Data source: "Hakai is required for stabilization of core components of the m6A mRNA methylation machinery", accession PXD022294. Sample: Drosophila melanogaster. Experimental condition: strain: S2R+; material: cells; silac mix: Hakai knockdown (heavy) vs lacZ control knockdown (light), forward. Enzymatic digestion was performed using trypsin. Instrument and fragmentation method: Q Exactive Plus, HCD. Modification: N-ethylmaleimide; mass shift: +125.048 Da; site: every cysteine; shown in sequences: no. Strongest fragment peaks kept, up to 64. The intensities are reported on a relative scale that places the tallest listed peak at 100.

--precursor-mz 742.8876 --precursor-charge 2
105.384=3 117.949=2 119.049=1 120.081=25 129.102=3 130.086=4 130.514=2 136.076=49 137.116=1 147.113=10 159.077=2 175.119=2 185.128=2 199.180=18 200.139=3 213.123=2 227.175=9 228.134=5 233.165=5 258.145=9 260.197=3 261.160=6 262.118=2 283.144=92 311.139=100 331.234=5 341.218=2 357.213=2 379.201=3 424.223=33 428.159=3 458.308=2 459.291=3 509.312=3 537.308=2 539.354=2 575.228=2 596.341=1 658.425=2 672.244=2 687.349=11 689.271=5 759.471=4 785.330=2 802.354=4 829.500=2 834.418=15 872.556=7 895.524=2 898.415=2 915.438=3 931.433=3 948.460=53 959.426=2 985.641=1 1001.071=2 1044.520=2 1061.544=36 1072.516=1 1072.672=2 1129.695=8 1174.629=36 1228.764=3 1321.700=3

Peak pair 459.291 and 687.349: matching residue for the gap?
Difference 228.058, in line with cysteine (C) with N-ethylmaleimide (residue mass 228.057).

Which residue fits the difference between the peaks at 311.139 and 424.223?
The interval measures 113.084 and matches leucine or isoleucine (L/I), residue mass 113.084.

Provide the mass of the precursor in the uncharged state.
The neutral mass is 1483.761 Da, from (m/z − 1.00728) × 2.

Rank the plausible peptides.
YFLINFCQAIK
Conf.: 0.99

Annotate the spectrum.
120.081 [immonium F], 129.102 [y1-H2O], 130.086 [y1-NH3], 136.076 [immonium Y], 147.113 [y1], 185.128 [internal-AI], 199.180 [internal-LI-CO], 200.139 [internal-IN-CO], 227.175 [internal-LI], 228.134 [internal-IN], 233.165 [internal-FL-CO], 260.197 [y2], 261.160 [internal-FL], 262.118 [internal-NF], 283.144 [a2], 311.139 [b2], 331.234 [y3], 341.218 [internal-LIN], 424.223 [b3], 428.159 [internal-CQA], 459.291 [y4], 509.312 [a4], 537.308 [b4], 575.228 [internal-FCQA], 687.349 [y5], 834.418 [y6], 931.433 [y7-NH3], 948.460 [y7], 1044.520 [y8-NH3], 1061.544 [y8], 1174.629 [y9], 1321.700 [y10]

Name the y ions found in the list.
y1, y2, y3, y4, y5, y6, y7, y8, y9 and y10.